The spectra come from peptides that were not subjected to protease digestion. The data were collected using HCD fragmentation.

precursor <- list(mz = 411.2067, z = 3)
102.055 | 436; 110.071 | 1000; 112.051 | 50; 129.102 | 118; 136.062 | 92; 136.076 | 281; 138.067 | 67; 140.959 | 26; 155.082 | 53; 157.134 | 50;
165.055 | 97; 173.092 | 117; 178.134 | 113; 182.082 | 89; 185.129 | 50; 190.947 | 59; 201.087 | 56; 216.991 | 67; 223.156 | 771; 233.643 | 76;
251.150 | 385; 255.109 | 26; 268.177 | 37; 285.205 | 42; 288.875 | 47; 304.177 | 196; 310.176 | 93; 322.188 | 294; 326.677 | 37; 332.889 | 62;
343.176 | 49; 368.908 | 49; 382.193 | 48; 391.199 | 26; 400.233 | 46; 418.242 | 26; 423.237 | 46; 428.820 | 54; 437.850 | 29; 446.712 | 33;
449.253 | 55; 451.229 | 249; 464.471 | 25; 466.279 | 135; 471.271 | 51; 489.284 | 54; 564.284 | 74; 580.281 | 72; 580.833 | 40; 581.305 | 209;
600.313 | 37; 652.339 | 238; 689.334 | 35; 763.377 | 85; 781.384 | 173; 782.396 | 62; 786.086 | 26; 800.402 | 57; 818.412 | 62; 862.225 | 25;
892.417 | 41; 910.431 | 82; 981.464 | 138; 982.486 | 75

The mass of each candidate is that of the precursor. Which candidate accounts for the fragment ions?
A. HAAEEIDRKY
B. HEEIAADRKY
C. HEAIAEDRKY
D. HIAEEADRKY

(D)
b and y ions matched to peaks: 5 for A, 8 for B, 8 for C and 15 for D.

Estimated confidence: confident, 99%
Assignments:
102.055	imm(E)
110.071	imm(H)
136.076	imm(Y)
157.134	int IA-CO
173.092	int AE-CO
182.082	y1
185.129	int IA
201.087	int AE
223.156	a2
233.643	y3++
251.150	b2
285.205	int RK
304.177	b3-H2O
310.176	y2
322.188	b3
326.677	y5++
382.193	y6-H2O++
391.199	y6++
400.233	int DRK
423.237	a4
446.712	y7-H2O++
449.253	y3-NH3
451.229	b4
466.279	y3
471.271	int ADRK
564.284	y4-NH3
580.281	b5
581.305	y4
652.339	y5
763.377	y6-H2O
781.384	y6
892.417	y7-H2O
910.431	y7
981.464	y8